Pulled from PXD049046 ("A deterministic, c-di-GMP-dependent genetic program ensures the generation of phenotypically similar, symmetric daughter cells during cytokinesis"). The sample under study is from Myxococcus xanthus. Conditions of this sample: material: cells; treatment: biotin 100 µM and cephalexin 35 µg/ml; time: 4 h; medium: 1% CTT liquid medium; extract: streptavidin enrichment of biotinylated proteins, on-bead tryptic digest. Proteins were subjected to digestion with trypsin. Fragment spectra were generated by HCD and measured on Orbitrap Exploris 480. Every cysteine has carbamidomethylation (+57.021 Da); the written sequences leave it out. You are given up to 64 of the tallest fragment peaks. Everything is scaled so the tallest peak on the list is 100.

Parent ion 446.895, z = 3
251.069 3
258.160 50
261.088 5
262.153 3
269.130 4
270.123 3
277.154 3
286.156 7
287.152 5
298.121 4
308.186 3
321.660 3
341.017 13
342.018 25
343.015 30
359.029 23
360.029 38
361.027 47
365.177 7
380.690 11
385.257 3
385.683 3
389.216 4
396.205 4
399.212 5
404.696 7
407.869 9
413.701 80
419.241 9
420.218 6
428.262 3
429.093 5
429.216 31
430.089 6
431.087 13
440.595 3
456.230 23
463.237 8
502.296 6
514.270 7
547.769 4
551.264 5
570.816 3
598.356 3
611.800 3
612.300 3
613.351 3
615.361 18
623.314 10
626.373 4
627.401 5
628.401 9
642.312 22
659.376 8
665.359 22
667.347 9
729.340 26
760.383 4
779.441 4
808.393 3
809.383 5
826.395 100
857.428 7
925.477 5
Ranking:
  VQWVPSWGHSR, secure
Molecular formula: C62H87N19O15; Bonds covered: 7 of 10; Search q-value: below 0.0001; Protein: Isoleucine--tRNA ligase (ileS, A0AAE6FV03); Residues: 476-486; Protein's organism: Myxococcus xanthus; Observed mass: 1337.663 Da
Fragment matches: 262.153 [y_2 +SR] | 399.212 [y_3 +H] | 456.230 [y_4 +G] | 642.312 [y_5 +W] | 321.660 [y_5++] | 729.340 [y_6 +S] | 365.177 [y_6++] | 826.395 [y_7 +P] | 413.701 [y_7++] | 925.477 [y_8 +V] | 463.237 [y_8++] | 808.393 [y_7-H2O] | 809.383 [y_7-NH3] | 404.696 [y_7-H2O++] | 547.769 [y_9-NH3++] | 611.800 [y_10-NH3++] | 396.205 [b_3-H2O] | 612.300 [y_10-NH3++ M+1]